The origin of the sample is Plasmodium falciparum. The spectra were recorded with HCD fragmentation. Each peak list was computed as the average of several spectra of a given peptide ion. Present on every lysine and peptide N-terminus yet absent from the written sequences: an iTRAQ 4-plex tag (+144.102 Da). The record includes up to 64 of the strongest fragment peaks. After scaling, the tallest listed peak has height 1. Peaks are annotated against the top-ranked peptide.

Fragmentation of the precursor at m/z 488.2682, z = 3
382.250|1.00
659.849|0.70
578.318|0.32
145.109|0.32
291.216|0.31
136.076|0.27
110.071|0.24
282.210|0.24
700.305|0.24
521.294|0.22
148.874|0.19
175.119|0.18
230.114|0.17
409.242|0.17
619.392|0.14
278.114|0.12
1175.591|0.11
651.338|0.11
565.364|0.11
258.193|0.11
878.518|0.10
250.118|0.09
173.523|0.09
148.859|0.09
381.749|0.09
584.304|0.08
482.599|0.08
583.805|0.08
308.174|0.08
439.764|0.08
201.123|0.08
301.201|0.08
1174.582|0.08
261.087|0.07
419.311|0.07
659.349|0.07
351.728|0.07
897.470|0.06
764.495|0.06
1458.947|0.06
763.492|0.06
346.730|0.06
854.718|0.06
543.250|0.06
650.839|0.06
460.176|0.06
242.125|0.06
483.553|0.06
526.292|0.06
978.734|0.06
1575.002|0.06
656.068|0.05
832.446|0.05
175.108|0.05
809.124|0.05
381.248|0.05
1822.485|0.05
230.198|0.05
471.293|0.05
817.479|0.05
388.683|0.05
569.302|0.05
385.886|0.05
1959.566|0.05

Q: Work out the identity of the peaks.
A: 291.22 = y1 +K | 282.21 = y2²⁺ +K | 346.73 = y3²⁺ +E | 763.49 = y4 +A | 382.25 = y4²⁺ | 878.52 = y5 +D | 439.76 = y5²⁺ | 521.29 = y6²⁺ +Y | 578.32 = y7²⁺ +N | 385.89 = y7³⁺ | 308.17 = b1 +Y | 700.31 = b4 +NYD | 482.60 = precursor-NH3³⁺ | 136.08 = imm. Y | 145.11 = tag ion

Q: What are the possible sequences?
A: YNYDAEKK (confidence 99%)